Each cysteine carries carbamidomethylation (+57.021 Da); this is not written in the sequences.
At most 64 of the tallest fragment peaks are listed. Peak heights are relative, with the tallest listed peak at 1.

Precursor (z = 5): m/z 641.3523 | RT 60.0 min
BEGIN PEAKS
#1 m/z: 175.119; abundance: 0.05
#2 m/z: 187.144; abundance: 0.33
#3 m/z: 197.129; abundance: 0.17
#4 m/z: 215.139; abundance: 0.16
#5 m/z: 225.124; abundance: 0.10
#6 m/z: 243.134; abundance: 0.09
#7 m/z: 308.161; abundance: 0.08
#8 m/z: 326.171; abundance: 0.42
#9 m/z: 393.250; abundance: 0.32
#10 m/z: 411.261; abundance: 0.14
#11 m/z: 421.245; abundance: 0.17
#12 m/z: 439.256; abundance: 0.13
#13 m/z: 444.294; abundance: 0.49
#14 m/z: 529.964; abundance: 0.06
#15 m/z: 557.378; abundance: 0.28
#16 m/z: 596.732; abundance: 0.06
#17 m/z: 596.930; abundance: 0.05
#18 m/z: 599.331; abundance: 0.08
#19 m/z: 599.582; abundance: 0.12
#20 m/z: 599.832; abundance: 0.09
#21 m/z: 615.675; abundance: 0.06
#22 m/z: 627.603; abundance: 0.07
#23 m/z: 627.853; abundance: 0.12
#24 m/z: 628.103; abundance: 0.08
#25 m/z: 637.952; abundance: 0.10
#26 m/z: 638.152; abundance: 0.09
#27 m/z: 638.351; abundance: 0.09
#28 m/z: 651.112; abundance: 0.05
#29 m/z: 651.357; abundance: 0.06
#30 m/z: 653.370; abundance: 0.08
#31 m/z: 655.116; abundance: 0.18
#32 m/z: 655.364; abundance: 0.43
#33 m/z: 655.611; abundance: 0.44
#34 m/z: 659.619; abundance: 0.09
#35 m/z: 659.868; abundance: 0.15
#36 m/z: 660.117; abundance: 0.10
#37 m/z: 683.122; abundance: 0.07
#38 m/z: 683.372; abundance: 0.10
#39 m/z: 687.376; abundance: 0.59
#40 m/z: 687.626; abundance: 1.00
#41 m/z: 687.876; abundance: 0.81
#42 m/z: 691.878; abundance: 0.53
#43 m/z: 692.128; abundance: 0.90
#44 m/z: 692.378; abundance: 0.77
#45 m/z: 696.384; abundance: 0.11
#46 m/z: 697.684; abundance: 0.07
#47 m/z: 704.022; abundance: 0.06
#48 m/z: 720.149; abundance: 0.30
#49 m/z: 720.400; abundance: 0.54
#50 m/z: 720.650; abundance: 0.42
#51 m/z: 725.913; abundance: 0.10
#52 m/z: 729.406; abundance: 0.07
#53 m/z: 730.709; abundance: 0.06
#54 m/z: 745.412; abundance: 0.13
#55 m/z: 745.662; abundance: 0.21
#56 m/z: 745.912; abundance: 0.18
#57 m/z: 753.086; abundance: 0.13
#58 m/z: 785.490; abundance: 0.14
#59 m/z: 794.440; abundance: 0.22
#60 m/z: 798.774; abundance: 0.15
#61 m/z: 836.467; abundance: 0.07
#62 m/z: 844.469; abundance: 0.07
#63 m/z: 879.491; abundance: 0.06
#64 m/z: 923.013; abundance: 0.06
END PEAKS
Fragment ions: 444.29 is y4 | 326.17 is b3 | 393.25 is y7^2 | 557.38 is y5 | 794.44 is y14^2 | 197.13 is a2 | 421.25 is b4-18 | 798.77 is y22^3 | 411.26 is a4 | 785.49 is y7 | 439.26 is b4 | 753.09 is y21^3 | 696.38 is y19^3 | 725.91 is y13^2 | 637.95 is prec-17^5 | 225.12 is b2 | 638.15 is prec-17^5 M+1 | 638.35 is prec-17^5 M+2 | 308.16 is b3-18 | 653.37 is y18^3 | 836.47 is y23^3 | 729.41 is y20^3 | 529.96 is y14^3 | 879.49 is y16^2 | 615.68 is y17^3 | 923.01 is y17^2 | 175.12 is y1
Peptide candidates: {"(pyro)-QLTLEQLHAVEISAVHSRDHGLEVLGLVR": 0.99}
Calculated mass: 3201.7258 Da
Precursor error: -0.2 ppm
Share of listed intensity explained: 29%
Cleavages seen: 17 of 28
From protein: Tudor-interacting repair regulator protein (NUDT16L1, Q9BRJ7)
Neutral mass: 3201.725 Da
Stretches of unproven order: Q1-L2, E5-Q6, A14-V15, S17-L22, E23-V24, G26-V28

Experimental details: Species sampled: Homo sapiens. Digestion enzyme: trypsin. Fragmented by HCD.